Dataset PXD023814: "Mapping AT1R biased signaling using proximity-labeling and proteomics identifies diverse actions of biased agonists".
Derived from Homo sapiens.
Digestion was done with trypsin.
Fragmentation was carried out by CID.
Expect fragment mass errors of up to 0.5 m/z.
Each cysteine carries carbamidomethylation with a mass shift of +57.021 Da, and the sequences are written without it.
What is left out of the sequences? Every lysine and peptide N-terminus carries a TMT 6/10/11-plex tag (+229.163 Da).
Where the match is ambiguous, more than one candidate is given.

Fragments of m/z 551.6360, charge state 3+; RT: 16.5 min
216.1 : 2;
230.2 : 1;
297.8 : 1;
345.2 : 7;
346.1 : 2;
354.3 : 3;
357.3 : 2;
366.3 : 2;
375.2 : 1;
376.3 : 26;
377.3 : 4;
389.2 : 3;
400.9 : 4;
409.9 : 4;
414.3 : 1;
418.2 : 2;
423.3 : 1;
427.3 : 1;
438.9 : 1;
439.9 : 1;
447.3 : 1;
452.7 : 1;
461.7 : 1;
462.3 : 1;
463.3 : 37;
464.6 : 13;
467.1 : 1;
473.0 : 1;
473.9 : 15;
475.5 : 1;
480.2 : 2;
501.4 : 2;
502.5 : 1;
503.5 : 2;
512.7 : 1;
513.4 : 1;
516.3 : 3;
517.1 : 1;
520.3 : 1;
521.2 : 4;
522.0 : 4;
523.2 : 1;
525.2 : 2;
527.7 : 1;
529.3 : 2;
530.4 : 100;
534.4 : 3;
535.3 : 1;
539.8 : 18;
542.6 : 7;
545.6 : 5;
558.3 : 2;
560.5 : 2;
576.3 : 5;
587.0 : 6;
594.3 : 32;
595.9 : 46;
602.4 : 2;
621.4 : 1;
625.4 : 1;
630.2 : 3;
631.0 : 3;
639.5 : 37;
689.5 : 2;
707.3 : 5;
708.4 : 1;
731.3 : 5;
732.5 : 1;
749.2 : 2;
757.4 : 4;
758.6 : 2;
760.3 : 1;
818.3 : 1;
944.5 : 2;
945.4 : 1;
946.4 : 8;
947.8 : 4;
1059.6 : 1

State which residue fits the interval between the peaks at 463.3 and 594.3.
The gap equals 131.0 and corresponds to methionine (M), which has a residue mass of 131.0.

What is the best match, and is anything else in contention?
SPSTESQLMSK
Confidence: 99%

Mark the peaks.
y4²⁺ (354.3); b5²⁺ (366.3); y1 (376.3); y1 isotope (377.3); y2 (463.3); b7-H2O²⁺ (464.6); b7²⁺ (473.9); b8²⁺ (530.4); p-H2O³⁺ (545.6); y3-H2O (576.3); b9-H2O²⁺ (587.0); y3 (594.3); b9²⁺ (595.9); b10²⁺ (639.5); y4-H2O (689.5); y4 (707.3); y4 isotope (708.4); b5 (731.3); b5 isotope (732.5); b7 (946.4)

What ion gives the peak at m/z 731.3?
m/z: 731.3 | Ion: b5 | Description: the first 5 residues (SPSTE), charge 1+

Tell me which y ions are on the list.
y1, y2, y3 and y4.